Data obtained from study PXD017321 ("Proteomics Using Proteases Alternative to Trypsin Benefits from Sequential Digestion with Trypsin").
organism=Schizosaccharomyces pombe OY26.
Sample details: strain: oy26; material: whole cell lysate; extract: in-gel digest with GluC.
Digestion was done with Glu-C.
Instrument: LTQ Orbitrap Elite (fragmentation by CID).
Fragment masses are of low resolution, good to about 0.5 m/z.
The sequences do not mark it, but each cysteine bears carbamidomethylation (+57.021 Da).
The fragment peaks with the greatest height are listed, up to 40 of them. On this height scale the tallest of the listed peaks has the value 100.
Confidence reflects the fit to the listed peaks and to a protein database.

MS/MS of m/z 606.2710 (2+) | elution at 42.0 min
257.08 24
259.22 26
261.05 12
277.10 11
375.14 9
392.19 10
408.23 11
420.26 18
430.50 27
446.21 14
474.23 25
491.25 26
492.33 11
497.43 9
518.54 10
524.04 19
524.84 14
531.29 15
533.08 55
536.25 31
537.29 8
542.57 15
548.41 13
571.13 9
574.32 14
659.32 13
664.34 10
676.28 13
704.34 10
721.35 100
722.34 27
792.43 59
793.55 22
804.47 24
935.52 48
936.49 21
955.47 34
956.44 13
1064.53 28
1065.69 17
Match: AGQYAGQKMEE, near certain, 99%
Modified residues: none | Chemical formula: C50H78N14O19S | Calculated monoisotopic mass: 1210.5288 Da | Precursor mass error: -1.1 ppm | Matched intensity: 84% | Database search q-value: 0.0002 | Protein's organism: Schizosaccharomyces pombe | Order taken from the database: A1-G2
Fragment annotation:
b3: 257.08
y2-H2O: 259.22
y2: 277.10
a4: 392.19
y3: 408.23
b4: 420.26
b5-NH3: 474.23
b5: 491.25
b5 M+1: 492.33
b6-NH3: 531.29
b10^2: 533.08
y4: 536.25
y4 M+1: 537.29
y9^2: 542.57
b6: 548.41
b7-NH3: 659.32
y5: 664.34
b7: 676.28
y6-NH3: 704.34
y6: 721.35
y6 M+1: 722.34
y7: 792.43
y7 M+1: 793.55
b8: 804.47
b9: 935.52
b9 M+1: 936.49
y8: 955.47
y8 M+1: 956.44
b10: 1064.53
b10 M+1: 1065.69